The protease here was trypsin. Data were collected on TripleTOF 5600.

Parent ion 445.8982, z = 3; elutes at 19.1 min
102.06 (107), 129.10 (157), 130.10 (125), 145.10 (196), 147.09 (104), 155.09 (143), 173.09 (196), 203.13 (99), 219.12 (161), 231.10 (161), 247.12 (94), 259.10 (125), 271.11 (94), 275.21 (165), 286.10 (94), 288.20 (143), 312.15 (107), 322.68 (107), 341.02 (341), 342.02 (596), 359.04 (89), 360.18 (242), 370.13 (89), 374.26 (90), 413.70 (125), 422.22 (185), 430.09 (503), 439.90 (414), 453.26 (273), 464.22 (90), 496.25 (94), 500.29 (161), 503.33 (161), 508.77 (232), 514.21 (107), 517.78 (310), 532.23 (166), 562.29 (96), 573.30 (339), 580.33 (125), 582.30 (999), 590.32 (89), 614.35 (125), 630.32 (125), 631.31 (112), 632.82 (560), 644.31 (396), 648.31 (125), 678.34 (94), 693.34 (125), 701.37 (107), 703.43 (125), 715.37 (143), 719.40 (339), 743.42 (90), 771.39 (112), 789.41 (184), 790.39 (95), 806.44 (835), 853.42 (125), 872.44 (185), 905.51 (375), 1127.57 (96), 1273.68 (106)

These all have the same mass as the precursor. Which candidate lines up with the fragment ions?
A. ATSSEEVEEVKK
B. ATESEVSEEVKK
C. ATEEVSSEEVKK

(C)

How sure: near certain
Peak assignments:
275.21,y2 +KK
503.33,y4 +EV
719.40,y6 +SE
806.44,y7 +S
905.51,y8 +V
453.26,y8++
517.78,y9++ +E
582.30,y10++ +E
632.82,y11++ +T
173.09,b2 +AT
614.35,y5-H2O
789.41,y7-NH3
508.77,y9-H2O++
573.30,y10-H2O++
145.10,a2
439.90,precursor-H2O+++